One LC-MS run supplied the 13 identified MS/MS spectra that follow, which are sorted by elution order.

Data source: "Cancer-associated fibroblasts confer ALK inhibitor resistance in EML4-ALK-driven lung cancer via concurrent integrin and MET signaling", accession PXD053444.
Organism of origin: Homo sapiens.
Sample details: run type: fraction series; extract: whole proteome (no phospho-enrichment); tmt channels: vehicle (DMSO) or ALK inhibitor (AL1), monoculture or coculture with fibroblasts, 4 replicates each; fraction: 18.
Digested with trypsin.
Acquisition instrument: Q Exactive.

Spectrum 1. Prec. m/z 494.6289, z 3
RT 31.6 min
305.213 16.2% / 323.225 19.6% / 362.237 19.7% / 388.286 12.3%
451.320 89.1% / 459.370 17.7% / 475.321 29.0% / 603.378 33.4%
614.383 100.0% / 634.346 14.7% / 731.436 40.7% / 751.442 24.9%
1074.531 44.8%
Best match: (tmtpro)-GIQQHYK(tmtpro) 0.99
From protein: LYR motif-containing protein 9 (LYRM9, A8MSI8)
Location: 31-37
Labelled peaks: 305.213 (whole tag); 362.237 (b1); 451.320 (y1); 475.321 (b2); 603.378 (b3); 614.383 (y2); 731.436 (b4); 751.442 (y3)

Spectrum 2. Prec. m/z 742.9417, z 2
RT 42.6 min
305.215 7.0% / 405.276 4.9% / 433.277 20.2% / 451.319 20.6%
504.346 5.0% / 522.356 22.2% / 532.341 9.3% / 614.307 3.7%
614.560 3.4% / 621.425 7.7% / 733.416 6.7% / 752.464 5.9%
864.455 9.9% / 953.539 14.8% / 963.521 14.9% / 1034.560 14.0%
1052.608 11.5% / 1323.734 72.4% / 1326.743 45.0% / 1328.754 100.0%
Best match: (tmtpro)-QVSNMVAK(tmtpro) 0.99
From protein: DNA-dependent protein kinase catalytic subunit (PRKDC, P78527)
Location: 322-329
Labelled peaks: 305.215 (whole tag); 405.276 (a1); 433.277 (b1); 451.319 (y1); 504.346 (a2); 522.356 (y2); 532.341 (b2); 621.425 (y3); 733.416 (b4); 752.464 (y4); 864.455 (b5); 953.539 (y6); 963.521 (b6); 1034.560 (b7); 1052.608 (y7)

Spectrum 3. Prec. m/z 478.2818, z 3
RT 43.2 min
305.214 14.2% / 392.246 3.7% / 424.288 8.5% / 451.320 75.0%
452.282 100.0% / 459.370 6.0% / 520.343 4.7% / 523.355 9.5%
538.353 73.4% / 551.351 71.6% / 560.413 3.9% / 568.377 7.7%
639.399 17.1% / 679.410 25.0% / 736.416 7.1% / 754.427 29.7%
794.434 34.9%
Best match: (tmtpro)-FVQDTSK(tmtpro) 0.99
Labelled peaks: 305.214 (whole tag); 424.288 (a1); 451.320 (y1); 452.282 (b1); 520.343 (y2-H2O); 523.355 (a2); 538.353 (y2); 551.351 (b2); 639.399 (y3); 679.410 (b3); 736.416 (y4-H2O); 754.427 (y4); 794.434 (b4)

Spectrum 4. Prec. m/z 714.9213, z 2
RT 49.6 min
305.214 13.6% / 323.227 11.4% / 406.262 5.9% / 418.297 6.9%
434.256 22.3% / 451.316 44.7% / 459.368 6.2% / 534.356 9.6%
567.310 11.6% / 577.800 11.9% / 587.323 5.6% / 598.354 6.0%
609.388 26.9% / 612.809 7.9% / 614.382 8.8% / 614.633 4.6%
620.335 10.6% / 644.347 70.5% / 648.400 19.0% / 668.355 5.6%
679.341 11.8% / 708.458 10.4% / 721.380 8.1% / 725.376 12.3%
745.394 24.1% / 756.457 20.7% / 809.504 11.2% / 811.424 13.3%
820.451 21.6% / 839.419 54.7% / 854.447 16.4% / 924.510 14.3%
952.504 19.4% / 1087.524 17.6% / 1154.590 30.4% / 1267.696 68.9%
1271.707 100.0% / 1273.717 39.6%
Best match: (tmtpro)-EWTVTGK(tmtpro) 0.98
From protein: Spermatogenesis-associated serine-rich protein 2 (SPATS2, Q86XZ4)
Location: 80-86
Labelled peaks: 305.214 (whole tag); 406.262 (a1); 434.256 (b1); 451.316 (y1); 609.388 (y3); 620.335 (b2); 708.458 (y4); 721.380 (b3); 809.504 (y5); 820.451 (b4)

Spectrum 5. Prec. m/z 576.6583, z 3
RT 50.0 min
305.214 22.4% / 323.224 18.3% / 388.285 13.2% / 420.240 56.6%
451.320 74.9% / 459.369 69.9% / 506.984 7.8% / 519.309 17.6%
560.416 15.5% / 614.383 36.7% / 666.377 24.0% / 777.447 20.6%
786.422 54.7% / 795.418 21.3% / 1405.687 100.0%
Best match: (tmtpro)-DVFERYYK(tmtpro) 0.99
From protein: Cullin-3 (CUL3, Q13618)
Location: 426-433
Labelled peaks: 305.214 (whole tag); 420.240 (b1); 451.320 (y1); 519.309 (b2); 614.383 (y2); 666.377 (b3); 777.447 (y3); 795.418 (b4)

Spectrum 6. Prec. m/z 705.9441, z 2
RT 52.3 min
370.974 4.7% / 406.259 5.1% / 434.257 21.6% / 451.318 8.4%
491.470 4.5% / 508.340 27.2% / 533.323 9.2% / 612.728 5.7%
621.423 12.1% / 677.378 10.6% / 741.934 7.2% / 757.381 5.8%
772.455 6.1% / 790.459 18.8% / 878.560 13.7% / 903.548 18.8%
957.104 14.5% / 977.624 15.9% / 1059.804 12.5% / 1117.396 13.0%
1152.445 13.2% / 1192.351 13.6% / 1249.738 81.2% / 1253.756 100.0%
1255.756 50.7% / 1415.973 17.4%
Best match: (tmtpro)-EVGSIIGK(tmtpro) 0.99
Labelled peaks: 406.259 (a1); 434.257 (b1); 451.318 (y1); 508.340 (y2); 533.323 (b2); 621.423 (y3); 677.378 (b4); 772.455 (b5-H2O); 790.459 (b5); 878.560 (y6); 903.548 (b6); 977.624 (y7)

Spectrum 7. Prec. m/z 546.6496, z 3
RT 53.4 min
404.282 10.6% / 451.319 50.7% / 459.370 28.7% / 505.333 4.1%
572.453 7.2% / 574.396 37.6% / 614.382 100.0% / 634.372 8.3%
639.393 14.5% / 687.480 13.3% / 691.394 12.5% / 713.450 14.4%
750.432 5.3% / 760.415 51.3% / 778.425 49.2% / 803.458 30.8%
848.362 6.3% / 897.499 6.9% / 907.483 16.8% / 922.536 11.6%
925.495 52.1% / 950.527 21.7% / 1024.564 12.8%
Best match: (tmtpro)-VTEGSFVYK(tmtpro) 0.99
From protein: Rab GDP dissociation inhibitor beta (GDI2, P50395)
Location: 104-112
Labelled peaks: 404.282 (b1); 451.319 (y1); 505.333 (b2); 614.382 (y2); 634.372 (b3); 691.394 (b4); 713.450 (y3); 750.432 (a5); 760.415 (b5-H2O); 778.425 (b5); 897.499 (a6); 907.483 (b6-H2O); 925.495 (b6); 1024.564 (b7)

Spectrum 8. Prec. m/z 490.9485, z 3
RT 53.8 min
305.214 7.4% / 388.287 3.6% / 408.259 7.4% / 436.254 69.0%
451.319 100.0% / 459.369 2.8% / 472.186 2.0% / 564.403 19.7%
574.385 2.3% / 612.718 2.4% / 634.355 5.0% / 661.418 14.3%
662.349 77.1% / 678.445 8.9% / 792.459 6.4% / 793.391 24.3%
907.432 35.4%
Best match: (tmtpro)-MPEMNIK(tmtpro) 0.99
From protein: Neuroblast differentiation-associated protein AHNAK (AHNAK, Q09666)
Labelled peaks: 305.214 (whole tag); 408.259 (a1); 436.254 (b1); 451.319 (y1); 472.186 (PEMN internal); 564.403 (y2); 634.355 (a3); 661.418 (y3-NH3); 662.349 (b3); 678.445 (y3); 792.459 (y4-NH3); 793.391 (b4); 907.432 (b5)

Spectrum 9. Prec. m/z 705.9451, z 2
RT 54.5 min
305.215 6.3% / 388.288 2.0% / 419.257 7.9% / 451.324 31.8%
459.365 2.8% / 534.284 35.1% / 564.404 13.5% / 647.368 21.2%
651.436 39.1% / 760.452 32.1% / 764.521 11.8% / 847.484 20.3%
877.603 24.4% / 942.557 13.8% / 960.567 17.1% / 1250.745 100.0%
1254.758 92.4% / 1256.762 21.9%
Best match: (tmtpro)-NDLISIK(tmtpro) 0.99
From protein: Protein NOXP20 (FAM114A1, Q8IWE2)
Location: 333-339
Labelled peaks: 305.215 (whole tag); 419.257 (b1); 451.324 (y1); 534.284 (b2); 564.404 (y2); 647.368 (b3); 651.436 (y3); 760.452 (b4); 764.521 (y4); 847.484 (b5); 877.603 (y5); 942.557 (b6-H2O); 960.567 (b6)

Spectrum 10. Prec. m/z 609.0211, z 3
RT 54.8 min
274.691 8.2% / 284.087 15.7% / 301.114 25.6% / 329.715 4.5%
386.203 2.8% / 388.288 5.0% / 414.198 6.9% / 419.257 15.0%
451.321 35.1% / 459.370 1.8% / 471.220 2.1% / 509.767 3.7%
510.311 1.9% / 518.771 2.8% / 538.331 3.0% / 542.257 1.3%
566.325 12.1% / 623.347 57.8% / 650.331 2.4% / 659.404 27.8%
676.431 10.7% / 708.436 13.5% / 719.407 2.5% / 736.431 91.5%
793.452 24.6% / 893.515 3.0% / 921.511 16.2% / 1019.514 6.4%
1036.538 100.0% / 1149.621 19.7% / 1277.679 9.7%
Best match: (tmtpro)-NFGIGQDIQPK(tmtpro) 0.99
From protein: Large ribosomal subunit protein eL8 (RPL7A, P62424)
Location: 38-48
Labelled peaks: 274.691 (y2 2+); 301.114 (GQD internal); 414.198 (IGQD internal); 419.257 (b1); 451.321 (y1); 538.331 (a2); 566.325 (b2); 623.347 (b3); 659.404 (y3-NH3); 676.431 (y3); 708.436 (a4); 719.407 (b4-NH3); 736.431 (b4); 793.452 (b5); 893.515 (a6); 921.511 (b6); 1019.514 (b7-NH3); 1036.538 (b7); 1149.621 (b8); 1277.679 (b9)

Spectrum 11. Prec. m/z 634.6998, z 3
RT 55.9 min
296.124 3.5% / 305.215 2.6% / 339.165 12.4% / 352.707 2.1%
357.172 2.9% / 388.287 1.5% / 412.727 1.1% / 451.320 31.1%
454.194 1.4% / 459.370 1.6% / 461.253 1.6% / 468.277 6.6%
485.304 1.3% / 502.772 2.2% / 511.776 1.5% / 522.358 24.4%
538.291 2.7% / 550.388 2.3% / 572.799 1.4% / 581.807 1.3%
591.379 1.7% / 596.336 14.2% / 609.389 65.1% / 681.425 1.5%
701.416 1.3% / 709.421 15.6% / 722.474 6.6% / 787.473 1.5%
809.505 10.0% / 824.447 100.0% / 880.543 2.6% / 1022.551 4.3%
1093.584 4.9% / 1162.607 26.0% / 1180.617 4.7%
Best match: (tmtpro)-YQLDPTASISAK(tmtpro) 0.99
From protein: Non-selective voltage-gated ion channel VDAC2 (VDAC2, P45880)
Location: 236-247
Labelled peaks: 305.215 (whole tag); 451.320 (y1); 468.277 (b1); 522.358 (y2); 591.379 (y3-H2O); 596.336 (b2); 609.389 (y3); 681.425 (a3); 709.421 (b3); 722.474 (y4); 809.505 (y5); 824.447 (b4); 880.543 (y6); 1022.551 (b6); 1093.584 (b7); 1162.607 (b8-H2O); 1180.617 (b8)

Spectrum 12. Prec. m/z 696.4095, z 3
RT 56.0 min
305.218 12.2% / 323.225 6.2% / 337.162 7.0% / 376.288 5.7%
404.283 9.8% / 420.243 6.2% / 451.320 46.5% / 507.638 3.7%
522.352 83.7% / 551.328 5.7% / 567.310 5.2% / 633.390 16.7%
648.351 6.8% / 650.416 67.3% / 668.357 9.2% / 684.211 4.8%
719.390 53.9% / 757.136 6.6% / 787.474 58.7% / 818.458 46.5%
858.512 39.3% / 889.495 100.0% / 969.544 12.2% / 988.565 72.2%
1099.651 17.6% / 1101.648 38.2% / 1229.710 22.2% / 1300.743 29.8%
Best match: (tmtpro)-VDEAVAVLQAHQAK(tmtpro) 0.99
Labelled peaks: 337.162 (QAH internal); 376.288 (a1); 404.283 (b1); 451.320 (y1); 522.352 (y2); 633.390 (y3-NH3); 648.351 (b3); 650.416 (y3); 719.390 (b4); 787.474 (y4); 818.458 (b5); 858.512 (y5); 889.495 (b6); 969.544 (y6-NH3); 988.565 (b7); 1099.651 (y7); 1101.648 (b8); 1229.710 (b9); 1300.743 (b10)

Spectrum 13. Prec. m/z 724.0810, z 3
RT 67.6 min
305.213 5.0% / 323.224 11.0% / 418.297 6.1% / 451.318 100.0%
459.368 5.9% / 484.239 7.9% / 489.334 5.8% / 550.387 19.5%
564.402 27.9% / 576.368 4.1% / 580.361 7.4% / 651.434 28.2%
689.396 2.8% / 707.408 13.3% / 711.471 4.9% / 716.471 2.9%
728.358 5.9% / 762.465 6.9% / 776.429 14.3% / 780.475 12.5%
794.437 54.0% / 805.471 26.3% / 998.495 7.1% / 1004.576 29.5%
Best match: (tmtpro)-LASMSPIGTDLETVK(tmtpro) 0.99
From protein: Dystonin (DST, Q03001)
Location: 6290-6304
Labelled peaks: 305.213 (whole tag); 418.297 (b1); 451.318 (y1); 484.239 (PIGTD internal); 489.334 (b2); 550.387 (y2); 576.368 (b3); 651.434 (y3); 689.396 (b4-H2O); 707.408 (b4); 762.465 (y4-H2O); 776.429 (b5-H2O); 780.475 (y4); 794.437 (b5); 1004.576 (b7)